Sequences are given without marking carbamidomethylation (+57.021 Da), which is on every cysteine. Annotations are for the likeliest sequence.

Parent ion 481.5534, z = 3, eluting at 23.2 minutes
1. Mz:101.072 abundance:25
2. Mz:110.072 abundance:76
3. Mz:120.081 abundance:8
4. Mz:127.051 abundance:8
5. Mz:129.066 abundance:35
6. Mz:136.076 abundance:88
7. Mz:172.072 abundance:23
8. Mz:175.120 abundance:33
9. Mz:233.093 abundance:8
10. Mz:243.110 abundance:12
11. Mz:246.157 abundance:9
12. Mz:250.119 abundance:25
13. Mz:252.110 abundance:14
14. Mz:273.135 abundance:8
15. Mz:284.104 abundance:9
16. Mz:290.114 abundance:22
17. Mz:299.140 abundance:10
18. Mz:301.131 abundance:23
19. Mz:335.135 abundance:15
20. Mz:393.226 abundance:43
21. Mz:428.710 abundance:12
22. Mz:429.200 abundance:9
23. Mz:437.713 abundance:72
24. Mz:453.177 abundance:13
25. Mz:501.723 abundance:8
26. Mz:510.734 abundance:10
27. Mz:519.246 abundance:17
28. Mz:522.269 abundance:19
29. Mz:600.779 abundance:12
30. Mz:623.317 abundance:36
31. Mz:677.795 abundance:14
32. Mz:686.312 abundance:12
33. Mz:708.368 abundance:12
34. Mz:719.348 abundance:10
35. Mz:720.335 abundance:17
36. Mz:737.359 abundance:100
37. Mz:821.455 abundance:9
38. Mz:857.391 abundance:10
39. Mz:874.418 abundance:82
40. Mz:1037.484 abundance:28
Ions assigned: 175.120 (y1); 246.157 (y2); 393.226 (y3); 522.269 (y4); 623.317 (y5); 737.359 (y6); 874.418 (y7); 437.713 (y7++); 1037.484 (y8); 519.246 (y8++); 600.779 (y9++); 686.312 (y11++); 129.066 (b2); 243.110 (b3); 719.348 (y6-H2O); 720.335 (y6-NH3); 857.391 (y7-NH3); 428.710 (y7-H2O++); 429.200 (y7-NH3++); 510.734 (y8-NH3++); 677.795 (y11-NH3++); 101.072 (a2); 172.072 (GN internal); 252.110 (HN internal); 273.135 (YH-CO internal); 301.131 (YH internal); 335.135 (GNY internal); 110.072 (immonium H); 120.081 (immonium F); 136.076 (immonium Y)
Proposed peptide: AGNYYHNTEFAR
Match probability: 0.99
Calculated mass: 1441.6375 Da
Mass error: +0.6 ppm
Backbone bonds with an ion: 11 of 11
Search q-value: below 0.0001
Source protein: Oxidoreductase (FUG_LOCUS18660, A0A2H3GMG6)
Location: 210-221
Observed mass: 1441.638 Da

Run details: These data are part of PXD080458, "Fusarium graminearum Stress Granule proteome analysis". Source species: Fusarium graminearum. Conditions of this sample: extract: stress granule-enriched fraction. Digested with trypsin. Spectra were acquired on Q Exactive.